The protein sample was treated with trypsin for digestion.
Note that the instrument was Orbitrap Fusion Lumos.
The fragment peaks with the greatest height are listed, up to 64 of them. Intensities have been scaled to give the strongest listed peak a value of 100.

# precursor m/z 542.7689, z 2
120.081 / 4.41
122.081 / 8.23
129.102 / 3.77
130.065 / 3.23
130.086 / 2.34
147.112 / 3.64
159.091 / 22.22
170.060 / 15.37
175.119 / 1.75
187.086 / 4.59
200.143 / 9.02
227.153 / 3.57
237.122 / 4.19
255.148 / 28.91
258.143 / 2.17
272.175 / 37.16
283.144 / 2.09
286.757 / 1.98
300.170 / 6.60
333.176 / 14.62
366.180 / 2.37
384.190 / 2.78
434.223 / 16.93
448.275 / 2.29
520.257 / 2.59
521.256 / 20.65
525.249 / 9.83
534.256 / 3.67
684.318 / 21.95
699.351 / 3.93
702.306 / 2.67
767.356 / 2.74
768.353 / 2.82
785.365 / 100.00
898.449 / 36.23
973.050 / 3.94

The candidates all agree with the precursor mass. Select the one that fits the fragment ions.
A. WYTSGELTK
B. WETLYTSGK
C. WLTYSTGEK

Result: C, WLTYSTGEK. Ion matches (b and y): 2 for A, 2 for B and 8 for C.

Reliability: 99%
Peaks accounted for: 129.102 [y1-H2O], 130.086 [y1-NH3], 147.112 [y1], 159.091 [Imm-W], 258.143 [y2-H2O], 272.175 [a2], 300.170 [b2], 333.176 [y3], 434.223 [y4], 521.256 [y5], 534.256 [precursor-NH3++], 684.318 [y6], 767.356 [y7-H2O], 785.365 [y7], 898.449 [y8]